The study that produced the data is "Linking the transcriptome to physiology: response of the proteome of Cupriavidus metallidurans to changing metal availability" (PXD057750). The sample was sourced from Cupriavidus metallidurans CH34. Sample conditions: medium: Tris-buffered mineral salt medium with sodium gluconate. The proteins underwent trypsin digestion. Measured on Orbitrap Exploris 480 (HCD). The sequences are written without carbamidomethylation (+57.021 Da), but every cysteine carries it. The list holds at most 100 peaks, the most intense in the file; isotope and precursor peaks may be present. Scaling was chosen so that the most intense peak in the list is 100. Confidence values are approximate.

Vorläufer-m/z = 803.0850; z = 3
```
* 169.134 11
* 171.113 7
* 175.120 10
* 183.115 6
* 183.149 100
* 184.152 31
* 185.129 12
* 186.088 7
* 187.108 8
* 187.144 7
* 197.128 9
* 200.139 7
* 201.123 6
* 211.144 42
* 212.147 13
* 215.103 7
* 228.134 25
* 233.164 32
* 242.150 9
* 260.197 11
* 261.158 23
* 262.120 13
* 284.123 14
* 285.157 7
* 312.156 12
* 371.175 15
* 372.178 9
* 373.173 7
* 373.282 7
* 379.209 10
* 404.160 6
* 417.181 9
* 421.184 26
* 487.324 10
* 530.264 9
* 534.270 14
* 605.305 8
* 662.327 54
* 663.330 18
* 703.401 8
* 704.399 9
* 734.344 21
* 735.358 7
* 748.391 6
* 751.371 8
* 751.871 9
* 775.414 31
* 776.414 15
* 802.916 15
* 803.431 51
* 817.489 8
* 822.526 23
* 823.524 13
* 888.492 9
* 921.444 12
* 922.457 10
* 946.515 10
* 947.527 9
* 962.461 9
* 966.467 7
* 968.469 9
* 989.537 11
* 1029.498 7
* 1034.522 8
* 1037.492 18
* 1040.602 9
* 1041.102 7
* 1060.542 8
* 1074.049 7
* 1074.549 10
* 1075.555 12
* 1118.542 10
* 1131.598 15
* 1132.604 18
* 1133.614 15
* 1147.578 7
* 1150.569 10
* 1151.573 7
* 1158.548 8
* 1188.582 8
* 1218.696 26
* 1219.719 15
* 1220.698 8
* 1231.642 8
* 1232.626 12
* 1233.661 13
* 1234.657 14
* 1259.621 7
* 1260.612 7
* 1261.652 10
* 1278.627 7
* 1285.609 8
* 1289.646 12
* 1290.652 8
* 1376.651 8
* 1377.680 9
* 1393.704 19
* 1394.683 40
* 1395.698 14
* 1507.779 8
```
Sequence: LFGTQDRLESAAETLLGALCNK
How sure: 0.99
Alternatives: none
Calculated monoisotopic mass: 2406.2213 Da
Backbone bonds with an ion: 12 of 21
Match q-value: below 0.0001
Protein: Transcriptional regulator, TetR family (Rmet_4188, Q1LFM1)
Precursor neutral mass: 2406.233 Da
Assigned peaks:
233.164 a2
242.150 int LGA
261.158 b2
373.173 int AAET
404.160 y3-NH3
421.184 y3
530.264 b5-NH3
534.270 y4
605.305 y5
662.327 b6
663.330 b6 M+1
751.371 b14-H2O++
751.871 b14-NH3++
775.414 y7
776.414 y7 M+1
888.492 y8
989.537 y9
1060.542 b9
1074.049 b20++
1074.549 b20++ M+1
1147.578 b10
1261.652 a12
1289.646 b12
1290.652 b12 M+1